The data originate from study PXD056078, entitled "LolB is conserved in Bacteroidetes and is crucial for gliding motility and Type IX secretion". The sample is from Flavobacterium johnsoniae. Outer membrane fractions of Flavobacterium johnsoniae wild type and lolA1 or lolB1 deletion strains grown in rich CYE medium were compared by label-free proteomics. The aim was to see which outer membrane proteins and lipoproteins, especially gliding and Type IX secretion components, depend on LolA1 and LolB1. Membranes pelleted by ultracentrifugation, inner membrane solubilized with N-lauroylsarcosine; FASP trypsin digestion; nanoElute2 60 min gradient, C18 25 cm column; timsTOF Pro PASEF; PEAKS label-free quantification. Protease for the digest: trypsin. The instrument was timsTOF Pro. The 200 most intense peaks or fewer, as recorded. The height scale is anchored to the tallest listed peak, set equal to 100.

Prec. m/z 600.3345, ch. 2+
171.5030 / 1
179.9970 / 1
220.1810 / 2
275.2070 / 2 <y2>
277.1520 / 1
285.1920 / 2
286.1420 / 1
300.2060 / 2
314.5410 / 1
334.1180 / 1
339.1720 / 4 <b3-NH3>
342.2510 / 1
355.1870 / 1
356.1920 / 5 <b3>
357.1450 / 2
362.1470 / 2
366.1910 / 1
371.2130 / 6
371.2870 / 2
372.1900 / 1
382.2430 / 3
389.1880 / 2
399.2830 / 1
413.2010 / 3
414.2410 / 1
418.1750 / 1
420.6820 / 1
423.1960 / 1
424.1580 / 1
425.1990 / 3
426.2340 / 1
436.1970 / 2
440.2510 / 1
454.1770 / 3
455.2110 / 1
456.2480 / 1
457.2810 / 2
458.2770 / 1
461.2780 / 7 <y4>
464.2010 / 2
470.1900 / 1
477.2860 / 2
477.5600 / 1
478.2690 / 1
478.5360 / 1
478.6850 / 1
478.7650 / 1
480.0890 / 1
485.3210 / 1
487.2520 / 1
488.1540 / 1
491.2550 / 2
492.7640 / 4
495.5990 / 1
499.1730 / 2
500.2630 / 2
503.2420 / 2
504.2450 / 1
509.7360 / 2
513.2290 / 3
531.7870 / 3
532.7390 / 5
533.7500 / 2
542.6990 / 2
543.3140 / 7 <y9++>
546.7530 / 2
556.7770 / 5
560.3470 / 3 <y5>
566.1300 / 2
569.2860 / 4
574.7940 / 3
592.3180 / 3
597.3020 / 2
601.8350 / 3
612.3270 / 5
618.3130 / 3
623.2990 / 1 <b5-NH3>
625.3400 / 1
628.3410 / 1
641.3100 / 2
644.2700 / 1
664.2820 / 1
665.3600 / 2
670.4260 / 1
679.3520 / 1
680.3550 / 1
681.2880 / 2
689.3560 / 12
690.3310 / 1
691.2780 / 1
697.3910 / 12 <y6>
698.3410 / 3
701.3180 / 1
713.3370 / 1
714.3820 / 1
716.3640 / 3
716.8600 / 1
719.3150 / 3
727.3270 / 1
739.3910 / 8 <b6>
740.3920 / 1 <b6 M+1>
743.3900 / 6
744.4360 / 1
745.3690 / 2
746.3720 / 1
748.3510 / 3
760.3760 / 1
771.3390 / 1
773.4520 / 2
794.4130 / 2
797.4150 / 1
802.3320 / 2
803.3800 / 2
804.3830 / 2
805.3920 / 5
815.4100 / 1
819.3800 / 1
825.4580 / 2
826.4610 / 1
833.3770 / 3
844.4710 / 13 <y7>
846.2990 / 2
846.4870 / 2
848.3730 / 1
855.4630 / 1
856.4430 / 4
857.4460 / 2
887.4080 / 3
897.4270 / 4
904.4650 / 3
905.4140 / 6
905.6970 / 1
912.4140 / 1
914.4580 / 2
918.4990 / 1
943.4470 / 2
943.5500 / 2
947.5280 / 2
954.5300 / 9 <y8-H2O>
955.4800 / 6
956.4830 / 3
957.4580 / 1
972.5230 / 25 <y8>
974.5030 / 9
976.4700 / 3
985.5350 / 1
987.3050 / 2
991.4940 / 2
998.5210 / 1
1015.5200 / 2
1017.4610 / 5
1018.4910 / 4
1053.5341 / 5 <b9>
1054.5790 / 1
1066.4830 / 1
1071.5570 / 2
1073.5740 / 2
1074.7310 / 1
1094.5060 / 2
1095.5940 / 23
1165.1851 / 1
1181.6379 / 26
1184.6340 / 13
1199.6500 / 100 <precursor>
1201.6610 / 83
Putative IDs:
  NIQFHVGEKK (secure)
Mods: none; Mass error: +7.2 ppm; Intensity explained: 32%; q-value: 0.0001; Measured neutral mass: 1198.654 Da; Order not fixed by the main ion series: G7-E8